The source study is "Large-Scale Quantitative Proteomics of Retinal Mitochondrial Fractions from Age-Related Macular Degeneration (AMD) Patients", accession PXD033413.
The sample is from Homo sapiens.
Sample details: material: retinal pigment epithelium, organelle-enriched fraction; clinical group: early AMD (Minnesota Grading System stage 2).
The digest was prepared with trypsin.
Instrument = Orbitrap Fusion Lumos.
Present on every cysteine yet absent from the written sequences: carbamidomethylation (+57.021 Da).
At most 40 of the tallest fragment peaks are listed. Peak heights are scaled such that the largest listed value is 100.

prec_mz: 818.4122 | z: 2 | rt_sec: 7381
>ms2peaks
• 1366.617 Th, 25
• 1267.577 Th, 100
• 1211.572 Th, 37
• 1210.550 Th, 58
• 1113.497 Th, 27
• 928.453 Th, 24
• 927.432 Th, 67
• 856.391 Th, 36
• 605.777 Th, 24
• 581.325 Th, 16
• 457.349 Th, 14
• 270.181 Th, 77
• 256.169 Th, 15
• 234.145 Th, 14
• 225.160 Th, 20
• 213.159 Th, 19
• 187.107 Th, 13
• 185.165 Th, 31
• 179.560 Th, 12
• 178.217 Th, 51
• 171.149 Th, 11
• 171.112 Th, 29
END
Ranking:
#1 IGVVGPWACDSLFSK | 99%
Mods: only the fixed ones
Elemental formula: C75H114N18O21S
Monoisotopic mass: 1634.8127 Da
Error: -1.7 ppm
Intensity explained: 62%
Protein: Retinal guanylyl cyclase 2 (GUCY2F, P51841)
Residues: 55-69
Taxon: Homo sapiens
Precursor neutral mass: 1634.810 Da
Stretches of unproven order: I1-G2, C9-D10, S11-F13, S14-K15
Fragment annotation: b2 at 171.11, y2 at 234.15, b3 at 270.18, y5 at 581.33, y10²⁺ at 605.78, y7 at 856.39, y8 at 927.43, y9 at 1113.50, y10 at 1210.55, y11 at 1267.58